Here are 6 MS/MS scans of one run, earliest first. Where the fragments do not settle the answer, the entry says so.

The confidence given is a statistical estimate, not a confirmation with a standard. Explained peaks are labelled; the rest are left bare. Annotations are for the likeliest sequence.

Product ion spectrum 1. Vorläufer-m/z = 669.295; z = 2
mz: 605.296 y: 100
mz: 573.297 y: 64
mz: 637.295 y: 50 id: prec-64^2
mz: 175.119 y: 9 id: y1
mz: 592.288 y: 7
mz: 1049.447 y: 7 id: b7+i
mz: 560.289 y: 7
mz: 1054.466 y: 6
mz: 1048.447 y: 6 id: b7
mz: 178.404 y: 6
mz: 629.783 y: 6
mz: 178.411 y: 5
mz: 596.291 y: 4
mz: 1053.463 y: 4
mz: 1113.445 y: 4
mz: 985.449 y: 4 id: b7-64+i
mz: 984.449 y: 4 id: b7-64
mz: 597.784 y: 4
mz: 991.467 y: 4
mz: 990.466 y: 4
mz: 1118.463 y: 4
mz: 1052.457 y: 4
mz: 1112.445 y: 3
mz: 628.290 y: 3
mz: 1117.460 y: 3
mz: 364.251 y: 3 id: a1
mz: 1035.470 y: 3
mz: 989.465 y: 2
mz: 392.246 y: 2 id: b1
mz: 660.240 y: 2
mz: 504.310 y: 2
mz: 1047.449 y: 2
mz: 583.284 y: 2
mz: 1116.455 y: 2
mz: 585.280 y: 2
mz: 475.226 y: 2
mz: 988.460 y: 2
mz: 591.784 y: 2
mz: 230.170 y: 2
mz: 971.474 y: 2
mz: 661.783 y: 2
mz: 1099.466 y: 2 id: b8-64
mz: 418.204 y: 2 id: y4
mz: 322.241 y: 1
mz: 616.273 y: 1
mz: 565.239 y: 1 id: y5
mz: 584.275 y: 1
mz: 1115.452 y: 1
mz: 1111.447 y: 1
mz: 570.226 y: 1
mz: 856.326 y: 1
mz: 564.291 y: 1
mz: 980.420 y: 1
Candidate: (+304.21)-SMM(+31.99)SM(+15.99)GADR, probability 0.25; or (+304.21)-SM(+31.99)MSM(+15.99)GADR, probability 0.15; or another sequence or form, probability 0.60
The doubt is over which residue is modified.

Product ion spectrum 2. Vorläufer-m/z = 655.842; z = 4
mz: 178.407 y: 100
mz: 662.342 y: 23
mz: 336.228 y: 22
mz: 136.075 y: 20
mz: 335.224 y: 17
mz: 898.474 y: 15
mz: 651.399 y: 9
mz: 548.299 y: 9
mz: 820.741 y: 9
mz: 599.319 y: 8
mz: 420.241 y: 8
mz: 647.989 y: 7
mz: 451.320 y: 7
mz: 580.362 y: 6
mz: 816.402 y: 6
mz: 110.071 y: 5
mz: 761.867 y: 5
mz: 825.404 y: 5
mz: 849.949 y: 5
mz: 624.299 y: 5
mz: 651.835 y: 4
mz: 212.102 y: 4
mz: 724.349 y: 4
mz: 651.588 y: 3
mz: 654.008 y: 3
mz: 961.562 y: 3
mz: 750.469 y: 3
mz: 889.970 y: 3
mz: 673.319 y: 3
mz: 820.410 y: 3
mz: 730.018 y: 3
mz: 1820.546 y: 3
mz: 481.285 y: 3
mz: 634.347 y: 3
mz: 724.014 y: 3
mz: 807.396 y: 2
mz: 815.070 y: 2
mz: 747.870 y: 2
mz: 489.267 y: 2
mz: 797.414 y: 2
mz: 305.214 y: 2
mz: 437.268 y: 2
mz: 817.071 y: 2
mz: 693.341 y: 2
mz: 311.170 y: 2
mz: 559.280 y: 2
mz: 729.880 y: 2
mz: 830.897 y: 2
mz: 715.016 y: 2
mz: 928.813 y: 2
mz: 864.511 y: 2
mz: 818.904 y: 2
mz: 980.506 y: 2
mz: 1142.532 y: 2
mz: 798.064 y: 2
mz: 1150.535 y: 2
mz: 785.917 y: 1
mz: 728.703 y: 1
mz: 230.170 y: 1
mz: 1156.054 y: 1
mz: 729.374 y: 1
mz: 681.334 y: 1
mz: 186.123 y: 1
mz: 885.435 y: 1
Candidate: no reliable match

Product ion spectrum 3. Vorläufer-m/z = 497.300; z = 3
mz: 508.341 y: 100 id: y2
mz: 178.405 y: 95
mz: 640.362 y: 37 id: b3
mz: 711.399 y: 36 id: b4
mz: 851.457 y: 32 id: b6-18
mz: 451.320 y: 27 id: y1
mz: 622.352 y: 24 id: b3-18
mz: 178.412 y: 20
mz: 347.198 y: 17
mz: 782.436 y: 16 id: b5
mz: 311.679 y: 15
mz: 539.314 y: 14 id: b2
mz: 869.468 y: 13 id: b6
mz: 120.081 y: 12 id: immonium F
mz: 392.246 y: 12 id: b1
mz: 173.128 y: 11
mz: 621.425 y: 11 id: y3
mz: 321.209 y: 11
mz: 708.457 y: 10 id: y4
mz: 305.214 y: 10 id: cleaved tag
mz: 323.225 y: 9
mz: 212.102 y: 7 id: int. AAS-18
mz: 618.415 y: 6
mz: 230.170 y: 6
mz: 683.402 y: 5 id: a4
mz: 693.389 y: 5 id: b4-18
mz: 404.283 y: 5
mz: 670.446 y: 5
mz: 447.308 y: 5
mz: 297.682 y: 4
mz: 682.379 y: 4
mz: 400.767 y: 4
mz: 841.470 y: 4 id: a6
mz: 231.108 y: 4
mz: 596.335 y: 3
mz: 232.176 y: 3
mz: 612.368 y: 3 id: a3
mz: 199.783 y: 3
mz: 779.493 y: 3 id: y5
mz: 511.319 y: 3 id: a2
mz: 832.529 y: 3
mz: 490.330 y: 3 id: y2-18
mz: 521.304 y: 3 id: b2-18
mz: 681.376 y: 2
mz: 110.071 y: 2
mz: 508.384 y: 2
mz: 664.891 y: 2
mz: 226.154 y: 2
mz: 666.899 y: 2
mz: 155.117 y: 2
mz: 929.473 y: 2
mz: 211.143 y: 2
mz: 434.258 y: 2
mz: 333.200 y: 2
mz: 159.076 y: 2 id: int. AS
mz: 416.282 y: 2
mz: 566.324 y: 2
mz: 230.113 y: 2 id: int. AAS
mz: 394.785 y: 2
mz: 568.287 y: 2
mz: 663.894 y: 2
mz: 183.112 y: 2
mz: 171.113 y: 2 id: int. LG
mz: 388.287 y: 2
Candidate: (+304.21)-SFTAASLGK(+304.21), probability 0.99

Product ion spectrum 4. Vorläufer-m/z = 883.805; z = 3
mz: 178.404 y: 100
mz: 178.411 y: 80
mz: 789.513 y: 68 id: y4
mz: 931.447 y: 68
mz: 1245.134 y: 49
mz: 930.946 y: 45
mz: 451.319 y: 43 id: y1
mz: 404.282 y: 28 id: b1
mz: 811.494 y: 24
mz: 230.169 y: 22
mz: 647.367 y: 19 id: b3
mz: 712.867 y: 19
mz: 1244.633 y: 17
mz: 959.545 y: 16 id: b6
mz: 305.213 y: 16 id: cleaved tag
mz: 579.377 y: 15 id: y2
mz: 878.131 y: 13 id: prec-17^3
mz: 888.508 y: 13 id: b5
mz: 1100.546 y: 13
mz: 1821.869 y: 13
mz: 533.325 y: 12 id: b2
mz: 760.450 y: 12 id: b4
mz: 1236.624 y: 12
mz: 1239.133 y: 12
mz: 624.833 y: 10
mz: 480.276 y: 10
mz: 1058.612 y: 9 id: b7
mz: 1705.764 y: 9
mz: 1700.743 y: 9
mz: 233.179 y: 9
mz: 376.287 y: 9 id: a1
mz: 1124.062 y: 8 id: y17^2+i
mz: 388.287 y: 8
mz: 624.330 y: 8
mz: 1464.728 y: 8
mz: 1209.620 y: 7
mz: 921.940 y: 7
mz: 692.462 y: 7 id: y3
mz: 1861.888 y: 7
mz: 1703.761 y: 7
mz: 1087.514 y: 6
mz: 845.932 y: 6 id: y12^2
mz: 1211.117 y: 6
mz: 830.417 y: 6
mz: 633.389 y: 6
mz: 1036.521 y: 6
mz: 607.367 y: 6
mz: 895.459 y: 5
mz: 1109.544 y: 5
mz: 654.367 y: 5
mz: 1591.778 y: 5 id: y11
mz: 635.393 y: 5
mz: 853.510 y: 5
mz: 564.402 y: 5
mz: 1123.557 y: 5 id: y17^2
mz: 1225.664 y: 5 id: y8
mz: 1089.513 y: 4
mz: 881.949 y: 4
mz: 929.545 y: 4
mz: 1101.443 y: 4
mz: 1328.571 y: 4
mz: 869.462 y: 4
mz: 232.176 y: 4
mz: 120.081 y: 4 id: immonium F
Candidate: (+304.21)-VENLQAVQTDFSSDPLQK(+304.21) + a sodium ion in place of a proton (+21.982 Da) (site open), probability 0.90

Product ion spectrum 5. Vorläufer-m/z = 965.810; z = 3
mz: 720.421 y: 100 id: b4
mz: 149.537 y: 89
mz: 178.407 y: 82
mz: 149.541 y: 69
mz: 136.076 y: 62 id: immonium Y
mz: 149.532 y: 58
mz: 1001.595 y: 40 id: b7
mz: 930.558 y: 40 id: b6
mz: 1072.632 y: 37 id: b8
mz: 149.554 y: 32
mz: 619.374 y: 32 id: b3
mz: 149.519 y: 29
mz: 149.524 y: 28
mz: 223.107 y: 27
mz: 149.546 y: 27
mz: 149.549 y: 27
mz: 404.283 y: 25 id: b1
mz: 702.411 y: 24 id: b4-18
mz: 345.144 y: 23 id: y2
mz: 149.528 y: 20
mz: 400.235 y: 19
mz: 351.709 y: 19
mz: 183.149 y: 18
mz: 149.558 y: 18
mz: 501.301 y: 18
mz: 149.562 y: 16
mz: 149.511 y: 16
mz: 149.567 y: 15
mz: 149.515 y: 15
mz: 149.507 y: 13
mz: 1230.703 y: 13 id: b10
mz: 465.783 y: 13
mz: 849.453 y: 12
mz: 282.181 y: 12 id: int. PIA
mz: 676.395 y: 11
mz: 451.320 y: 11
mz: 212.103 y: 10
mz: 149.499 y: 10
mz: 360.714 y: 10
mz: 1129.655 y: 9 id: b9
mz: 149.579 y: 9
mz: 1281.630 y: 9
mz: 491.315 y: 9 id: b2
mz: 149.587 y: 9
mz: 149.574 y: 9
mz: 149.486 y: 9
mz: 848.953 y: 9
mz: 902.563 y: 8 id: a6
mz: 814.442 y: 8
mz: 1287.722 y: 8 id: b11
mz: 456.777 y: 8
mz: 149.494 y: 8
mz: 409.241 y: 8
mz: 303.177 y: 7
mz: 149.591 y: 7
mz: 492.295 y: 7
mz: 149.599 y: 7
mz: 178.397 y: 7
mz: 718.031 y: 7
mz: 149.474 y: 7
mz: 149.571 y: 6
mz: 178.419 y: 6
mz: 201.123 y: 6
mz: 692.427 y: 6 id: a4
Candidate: (+304.21)-VSQTPIAAGTGPNFSLSDLESSSYY, probability 0.90

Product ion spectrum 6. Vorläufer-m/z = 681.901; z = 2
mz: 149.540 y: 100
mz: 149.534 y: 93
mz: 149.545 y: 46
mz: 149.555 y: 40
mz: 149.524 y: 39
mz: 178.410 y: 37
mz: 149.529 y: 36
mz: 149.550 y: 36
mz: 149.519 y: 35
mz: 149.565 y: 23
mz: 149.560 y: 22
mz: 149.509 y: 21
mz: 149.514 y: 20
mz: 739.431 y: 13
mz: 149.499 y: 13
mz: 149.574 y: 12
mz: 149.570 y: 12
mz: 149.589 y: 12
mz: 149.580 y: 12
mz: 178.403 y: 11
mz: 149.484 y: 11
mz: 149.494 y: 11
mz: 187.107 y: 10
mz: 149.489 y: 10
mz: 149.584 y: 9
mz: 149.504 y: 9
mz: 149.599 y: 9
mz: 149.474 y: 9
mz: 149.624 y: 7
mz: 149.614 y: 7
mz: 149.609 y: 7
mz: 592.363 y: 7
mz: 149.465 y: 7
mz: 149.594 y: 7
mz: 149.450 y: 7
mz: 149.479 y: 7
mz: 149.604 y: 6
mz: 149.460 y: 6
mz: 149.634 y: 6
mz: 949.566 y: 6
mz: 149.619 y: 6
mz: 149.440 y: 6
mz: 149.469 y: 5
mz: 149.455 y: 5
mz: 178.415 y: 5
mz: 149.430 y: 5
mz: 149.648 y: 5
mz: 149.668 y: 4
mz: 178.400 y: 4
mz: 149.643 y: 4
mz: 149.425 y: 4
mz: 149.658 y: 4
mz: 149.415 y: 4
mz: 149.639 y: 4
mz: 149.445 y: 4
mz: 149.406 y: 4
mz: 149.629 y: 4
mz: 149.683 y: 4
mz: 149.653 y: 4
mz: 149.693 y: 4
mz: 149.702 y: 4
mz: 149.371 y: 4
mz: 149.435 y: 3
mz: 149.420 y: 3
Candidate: unidentified

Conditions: The specimen is from Homo sapiens. The protein sample was treated with trypsin for digestion. For these measurements the instrument was Orbitrap Fusion Lumos and fragmentation was done by HCD.